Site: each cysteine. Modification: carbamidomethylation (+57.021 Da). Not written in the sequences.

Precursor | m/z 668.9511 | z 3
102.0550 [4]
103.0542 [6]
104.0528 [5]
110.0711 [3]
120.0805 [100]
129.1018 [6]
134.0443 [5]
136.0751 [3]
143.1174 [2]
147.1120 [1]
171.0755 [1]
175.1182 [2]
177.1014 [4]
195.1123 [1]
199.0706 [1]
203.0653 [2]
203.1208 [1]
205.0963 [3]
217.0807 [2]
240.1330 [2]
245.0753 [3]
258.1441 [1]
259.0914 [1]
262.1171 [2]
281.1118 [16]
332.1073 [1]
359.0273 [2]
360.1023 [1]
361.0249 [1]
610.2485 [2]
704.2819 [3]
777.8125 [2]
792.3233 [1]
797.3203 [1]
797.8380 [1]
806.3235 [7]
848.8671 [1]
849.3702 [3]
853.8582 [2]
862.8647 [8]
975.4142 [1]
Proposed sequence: KEKEEESDEDMGFGLFD (0.99)
Formula: C85H125N19O35S | Error: +0.4 ppm | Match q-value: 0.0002 | Source protein: Large ribosomal subunit protein P2 (bma-rla-2, A0A0K0JQB1) | Protein positions: 102-118 | Organism: Brugia malayi | Order not shown by the fragments: K1-E2, K3-D8, E9-D10, M11-G12
Peaks accounted for: 134.0443 is y1; 281.1118 is y2; 258.1441 is b2; 975.4142 is b8; 610.2485 is b10++; 704.2819 is b12++; 777.8125 is b13++; 806.3235 is b14++; 862.8647 is b15++; 240.1330 is b2-H2O; 797.3203 is b14-H2O++; 853.8582 is b15-H2O++; 177.1014 is int GF-CO; 199.0706 is int ES-H2O; 203.0653 is int SD; 205.0963 is int GF; 217.0807 is int ES; 245.0753 is int DE; 259.0914 is int EE; 262.1171 is int GFG; 332.1073 is int ESD; 360.1023 is int DED; 102.0550 is Imm-E; 104.0528 is Imm-M; 120.0805 is Imm-F

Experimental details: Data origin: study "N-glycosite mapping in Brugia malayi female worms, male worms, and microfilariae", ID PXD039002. Origin (species): Brugia malayi. Recorded for this sample: material: whole worms; time: adult male; treatment: PNGase F deglycosylation in 18O water; extract: total tryptic peptides (no enrichment). Protease used: trypsin. MS used: Q Exactive.